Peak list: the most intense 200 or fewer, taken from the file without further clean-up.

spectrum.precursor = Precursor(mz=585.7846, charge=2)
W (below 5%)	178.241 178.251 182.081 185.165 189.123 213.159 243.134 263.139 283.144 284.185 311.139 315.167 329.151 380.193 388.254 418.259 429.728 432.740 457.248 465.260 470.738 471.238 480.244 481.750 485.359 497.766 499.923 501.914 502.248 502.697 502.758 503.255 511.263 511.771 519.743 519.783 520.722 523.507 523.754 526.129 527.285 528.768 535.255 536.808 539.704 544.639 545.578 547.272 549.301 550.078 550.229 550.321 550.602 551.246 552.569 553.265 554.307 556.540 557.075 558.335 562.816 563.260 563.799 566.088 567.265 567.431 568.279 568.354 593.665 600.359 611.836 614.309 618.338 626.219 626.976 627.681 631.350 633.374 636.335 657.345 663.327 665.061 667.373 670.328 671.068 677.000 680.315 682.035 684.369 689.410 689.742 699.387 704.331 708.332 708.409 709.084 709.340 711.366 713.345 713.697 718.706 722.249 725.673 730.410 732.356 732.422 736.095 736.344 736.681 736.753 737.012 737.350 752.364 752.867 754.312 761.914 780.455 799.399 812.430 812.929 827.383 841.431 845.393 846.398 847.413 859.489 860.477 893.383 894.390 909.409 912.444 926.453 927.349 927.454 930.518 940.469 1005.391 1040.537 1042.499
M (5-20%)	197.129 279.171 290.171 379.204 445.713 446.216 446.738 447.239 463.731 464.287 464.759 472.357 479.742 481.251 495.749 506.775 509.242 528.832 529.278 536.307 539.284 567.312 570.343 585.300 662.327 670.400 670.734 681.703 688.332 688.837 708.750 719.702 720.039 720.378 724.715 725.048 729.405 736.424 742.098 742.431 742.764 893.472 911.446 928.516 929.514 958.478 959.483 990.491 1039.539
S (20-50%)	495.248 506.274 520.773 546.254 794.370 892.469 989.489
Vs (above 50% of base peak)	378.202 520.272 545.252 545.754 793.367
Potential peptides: {"GRYGEVMPVY": "99%"}
PTMs: none; Chemical formula: C53H79N13O15S; Theoretical neutral mass: 1169.5539 Da; Intensity explained: 33%; Bonds covered: 5 of 9; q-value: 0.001; Taxon: Homo sapiens; Stretches of unproven order: G1-E5
Identified fragments: 182.081 y1; 378.202 y3; 509.242 y4; 563.260 b5; 662.327 b6; 793.367 b7; 445.713 b8(2+); 989.489 b9; 495.248 b9(2+); 263.139 y2-H2O; 545.252 b5-H2O; 379.204 y3+i; 446.216 b8(2+)+i; 495.749 b9(2+)+i; 546.254 b5-H2O+i; 663.327 b6+i; 794.370 b7+i; 990.491 b9+i

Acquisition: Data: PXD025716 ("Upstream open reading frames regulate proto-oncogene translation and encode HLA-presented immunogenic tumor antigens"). Organism(s): Homo sapiens. The sample: material: CD34-enriched hematopoietic progenitor cells from mobilized blood; clinical group: benign (no hematological malignancy); extract: HLA class I peptides (W6/32 immunoaffinity); method: nano-LC-MS/MS, Orbitrap Fusion Lumos, CID, positive. Proteolytic digestion was not part of the sample preparation. Precursor fragmentation: CID.